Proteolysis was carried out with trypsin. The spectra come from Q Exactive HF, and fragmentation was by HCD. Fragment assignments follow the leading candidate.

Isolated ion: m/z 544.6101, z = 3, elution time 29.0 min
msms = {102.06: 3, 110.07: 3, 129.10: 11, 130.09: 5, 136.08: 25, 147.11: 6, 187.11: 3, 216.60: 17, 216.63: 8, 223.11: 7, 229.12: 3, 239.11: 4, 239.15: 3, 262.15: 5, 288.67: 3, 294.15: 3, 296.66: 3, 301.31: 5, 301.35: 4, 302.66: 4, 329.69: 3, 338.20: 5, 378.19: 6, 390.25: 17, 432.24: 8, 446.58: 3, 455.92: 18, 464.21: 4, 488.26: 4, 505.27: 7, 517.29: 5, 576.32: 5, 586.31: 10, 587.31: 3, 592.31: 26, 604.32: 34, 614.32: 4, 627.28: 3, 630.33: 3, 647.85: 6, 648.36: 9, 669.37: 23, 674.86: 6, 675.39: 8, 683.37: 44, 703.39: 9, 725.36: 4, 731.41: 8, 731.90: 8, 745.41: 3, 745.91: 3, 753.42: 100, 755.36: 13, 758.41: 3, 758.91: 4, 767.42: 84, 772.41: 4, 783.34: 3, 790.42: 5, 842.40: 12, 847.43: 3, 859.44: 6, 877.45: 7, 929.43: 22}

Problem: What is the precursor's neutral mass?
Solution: (m/z − 1.00728) × 3 = 1630.808 Da.

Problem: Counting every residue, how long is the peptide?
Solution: Number of residues: 14.

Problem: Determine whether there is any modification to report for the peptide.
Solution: No modification to report.

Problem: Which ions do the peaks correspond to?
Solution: b5+ at 604.32; y5+ at 592.31; imm Y at 136.08; y8+ at 929.43; y3+ at 390.25; y6+ at 755.36; y7+ at 842.40; y1-H2O+ at 129.10; b5-H2O+ at 586.31; b6+ at 703.39; y4+ at 505.27; b8+ at 877.45; b8-H2O+ at 859.44; y1+ at 147.11; y6++ at 378.19; a5+ at 576.32; b4+ at 517.29; b7+ at 790.42; y1-NH3+ at 130.09; b7-H2O+ at 772.41; b5++ at 302.66; b2-NH3+ at 239.15; b5-NH3++ at 294.15; y5++ at 296.66

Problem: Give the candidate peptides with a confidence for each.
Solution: VRFNSVSSYSDSRK (0.99)

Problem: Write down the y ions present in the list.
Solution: y1, y3, y4, y5, y6, y7 and y8.

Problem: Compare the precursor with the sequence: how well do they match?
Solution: Against the calculated m/z of 544.6094, the error is +1.3 ppm.

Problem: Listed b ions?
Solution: b4, b5, b6, b7 and b8.